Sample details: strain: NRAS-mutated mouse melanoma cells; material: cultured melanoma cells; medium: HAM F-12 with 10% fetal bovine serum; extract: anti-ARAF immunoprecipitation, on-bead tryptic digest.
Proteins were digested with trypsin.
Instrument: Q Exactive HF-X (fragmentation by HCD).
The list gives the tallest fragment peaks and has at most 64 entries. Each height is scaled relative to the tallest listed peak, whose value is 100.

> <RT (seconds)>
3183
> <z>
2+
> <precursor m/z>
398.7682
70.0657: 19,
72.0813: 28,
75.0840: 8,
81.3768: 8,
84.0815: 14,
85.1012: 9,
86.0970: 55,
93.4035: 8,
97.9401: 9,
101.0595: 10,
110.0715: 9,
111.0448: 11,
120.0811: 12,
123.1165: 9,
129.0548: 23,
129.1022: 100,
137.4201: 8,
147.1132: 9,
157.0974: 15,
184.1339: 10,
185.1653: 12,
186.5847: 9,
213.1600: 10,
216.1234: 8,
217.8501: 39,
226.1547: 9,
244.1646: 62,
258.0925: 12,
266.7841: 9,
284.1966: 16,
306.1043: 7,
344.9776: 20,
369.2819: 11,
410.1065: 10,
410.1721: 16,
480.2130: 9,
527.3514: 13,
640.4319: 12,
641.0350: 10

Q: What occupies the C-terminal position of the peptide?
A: Lysine [K].

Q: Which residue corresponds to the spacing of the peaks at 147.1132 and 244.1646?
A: The spacing comes out at 97.0514. That corresponds to proline (P), residue mass 97.0528.

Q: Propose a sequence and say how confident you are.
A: GVLVALPK, 95%

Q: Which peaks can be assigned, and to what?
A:
147.1132: y1+
244.1646: y2+
527.3514: y5+
640.4319: y6+
157.0974: b2+
226.1547: y2-H2O+
129.1022: a2+
185.1653: internal VL-CO
213.1600: internal VL
284.1966: internal LVA
70.0657: Imm-P
72.0813: Imm-V
84.0815: Imm-K-NH3
86.0970: Imm-L/I